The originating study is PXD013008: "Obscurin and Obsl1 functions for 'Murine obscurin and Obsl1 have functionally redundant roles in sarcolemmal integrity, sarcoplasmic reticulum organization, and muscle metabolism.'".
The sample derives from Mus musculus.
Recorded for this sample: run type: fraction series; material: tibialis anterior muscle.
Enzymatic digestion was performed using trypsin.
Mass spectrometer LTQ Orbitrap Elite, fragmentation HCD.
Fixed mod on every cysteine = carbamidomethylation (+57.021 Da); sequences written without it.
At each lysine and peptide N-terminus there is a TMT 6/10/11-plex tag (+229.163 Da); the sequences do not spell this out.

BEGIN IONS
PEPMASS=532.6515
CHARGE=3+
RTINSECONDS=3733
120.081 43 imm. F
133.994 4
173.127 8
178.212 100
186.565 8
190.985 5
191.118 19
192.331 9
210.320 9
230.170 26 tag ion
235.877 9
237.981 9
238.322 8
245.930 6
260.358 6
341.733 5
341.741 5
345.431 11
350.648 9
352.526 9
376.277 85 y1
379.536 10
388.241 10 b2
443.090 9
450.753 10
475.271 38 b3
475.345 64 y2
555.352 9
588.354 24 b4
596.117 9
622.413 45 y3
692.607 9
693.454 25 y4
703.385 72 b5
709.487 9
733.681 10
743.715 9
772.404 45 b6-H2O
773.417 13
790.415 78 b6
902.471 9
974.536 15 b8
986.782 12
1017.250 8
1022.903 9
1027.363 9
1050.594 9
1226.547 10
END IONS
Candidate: SASIDSLAFVK
ID confidence: high
Mods: only the fixed ones
Elemental formula: C67[13C]8H124N14[15N]2O21
Calculated monoisotopic mass: 1594.9336 Da
Precursor error: -0.6 ppm
Explained intensity: 59%
Cleavages seen: 9 of 10
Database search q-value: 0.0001
Taxon: Mus musculus